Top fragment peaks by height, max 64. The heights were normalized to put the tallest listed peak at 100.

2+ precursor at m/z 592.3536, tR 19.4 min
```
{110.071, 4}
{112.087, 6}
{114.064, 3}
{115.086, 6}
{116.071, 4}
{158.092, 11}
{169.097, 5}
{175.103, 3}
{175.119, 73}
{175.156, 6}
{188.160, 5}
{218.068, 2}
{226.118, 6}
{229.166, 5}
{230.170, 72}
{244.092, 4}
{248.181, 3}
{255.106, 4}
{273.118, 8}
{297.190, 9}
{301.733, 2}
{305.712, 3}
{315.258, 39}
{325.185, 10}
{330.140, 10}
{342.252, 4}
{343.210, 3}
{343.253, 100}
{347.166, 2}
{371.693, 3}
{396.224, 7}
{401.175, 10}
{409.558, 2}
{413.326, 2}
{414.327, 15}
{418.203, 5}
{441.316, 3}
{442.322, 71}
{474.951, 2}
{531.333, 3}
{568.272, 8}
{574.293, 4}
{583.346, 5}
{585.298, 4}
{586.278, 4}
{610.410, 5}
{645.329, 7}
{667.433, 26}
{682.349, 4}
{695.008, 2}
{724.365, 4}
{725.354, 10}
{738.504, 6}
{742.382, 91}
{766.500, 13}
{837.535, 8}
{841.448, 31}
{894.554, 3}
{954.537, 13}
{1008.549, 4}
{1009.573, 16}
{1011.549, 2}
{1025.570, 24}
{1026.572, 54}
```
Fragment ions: 343.253 b1 | 742.382 y8 | 175.119 y1 | 230.170 intact tag | 442.322 b2 | 315.258 a1 | 841.448 y9 | 667.433 b5 | 1009.573 b9 | 414.327 a2 | 766.500 b6 | 158.092 y1-NH3 | 725.354 y8-NH3 | 401.175 y4-NH3 | 325.185 int. VPAG | 330.140 y3-NH3 | 837.535 b7 | 273.118 y2-NH3 | 645.329 y7 | 396.224 int. PAGVA | 112.087 imm. R-NH3 | 738.504 a6 | 226.118 int. PAG | 610.410 b4 | 169.097 int. PA | 583.346 precursor-H2O 2+ | 418.203 y4 | 574.293 y6 | 724.365 y8-H2O | 244.092 int. AGD | 371.693 y8 2+ | 894.554 b8 | 347.166 y3
Candidate: [TMT6plex]-LVPAGVAGDR (99%)
Modified residues: a TMT 6/10/11-plex tag on the N-terminus
Error: +0.2 ppm
Intensity explained: 78%
Bond coverage: 9 of 9
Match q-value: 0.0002
Protein: Eukaryotic translation initiation factor 3 subunit J (EIF3J, Q5ZKA4)
Protein positions: 23-32

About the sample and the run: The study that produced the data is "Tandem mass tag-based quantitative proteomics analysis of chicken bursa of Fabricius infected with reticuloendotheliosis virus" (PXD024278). Species: Gallus gallus. The sample: strain: specific-pathogen-free chicken; material: bursa of Fabricius; fraction: 5. The sample was digested using trypsin. Acquired on Q Exactive Plus with HCD.